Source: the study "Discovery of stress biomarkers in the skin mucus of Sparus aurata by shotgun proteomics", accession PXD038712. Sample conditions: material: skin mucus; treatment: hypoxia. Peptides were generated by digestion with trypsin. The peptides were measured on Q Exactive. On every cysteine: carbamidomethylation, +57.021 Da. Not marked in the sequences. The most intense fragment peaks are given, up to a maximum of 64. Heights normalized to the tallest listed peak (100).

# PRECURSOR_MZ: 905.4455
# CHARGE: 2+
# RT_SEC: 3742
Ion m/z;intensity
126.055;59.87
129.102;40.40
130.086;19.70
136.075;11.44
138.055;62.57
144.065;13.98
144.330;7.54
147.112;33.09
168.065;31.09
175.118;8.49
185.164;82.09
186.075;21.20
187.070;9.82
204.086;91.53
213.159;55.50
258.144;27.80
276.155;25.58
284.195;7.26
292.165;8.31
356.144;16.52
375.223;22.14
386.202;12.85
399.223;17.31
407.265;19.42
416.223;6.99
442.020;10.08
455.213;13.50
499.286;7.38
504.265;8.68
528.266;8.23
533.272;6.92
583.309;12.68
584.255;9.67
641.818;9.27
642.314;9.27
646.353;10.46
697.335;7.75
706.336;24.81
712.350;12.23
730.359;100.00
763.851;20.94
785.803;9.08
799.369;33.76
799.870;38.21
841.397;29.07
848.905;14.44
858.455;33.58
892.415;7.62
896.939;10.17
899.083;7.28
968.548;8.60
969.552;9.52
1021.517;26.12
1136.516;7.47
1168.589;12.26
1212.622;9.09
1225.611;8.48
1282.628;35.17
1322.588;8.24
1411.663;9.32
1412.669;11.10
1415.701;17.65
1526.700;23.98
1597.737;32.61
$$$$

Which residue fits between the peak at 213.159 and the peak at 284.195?
For a gap of 71.036, the match is alanine (A), with residue mass 71.037.

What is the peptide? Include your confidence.
LVADEGGFYKPEEVEK
Estimated probability: 0.99

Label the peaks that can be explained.
ion	m/z
y(1)-H2O	129.102
y(1)-NH3	130.086
immonium Y	136.075
y(1)	147.112
a(2)	185.164
AD internal	187.070
b(2)	213.159
y(2)-H2O	258.144
y(2)	276.155
b(3)	284.195
YK internal	292.165
PEE internal	356.144
y(3)	375.223
b(4)	399.223
PEEV internal	455.213
y(4)	504.265
b(5)	528.266
PEEVE internal	584.255
y(11)²⁺	641.818
b(7)	642.314
y(12)-H2O²⁺	697.335
y(12)²⁺	706.336
y(6)-H2O	712.350
y(6)	730.359
y(13)²⁺	763.851
y(14)²⁺	799.369
y(14)²⁺ M+1	799.870
y(15)²⁺	848.905
y(7)	858.455
prec-NH3²⁺	896.939
y(8)	1021.517
y(9)	1168.589
y(10)	1225.611
y(11)	1282.628
y(12)	1411.663
y(12) M+1	1412.669
y(13)	1526.700
y(14)	1597.737

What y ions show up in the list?
y1, y2, y3, y4, y6, y7, y8, y9, y10, y11, y12, y13, y14 and y15.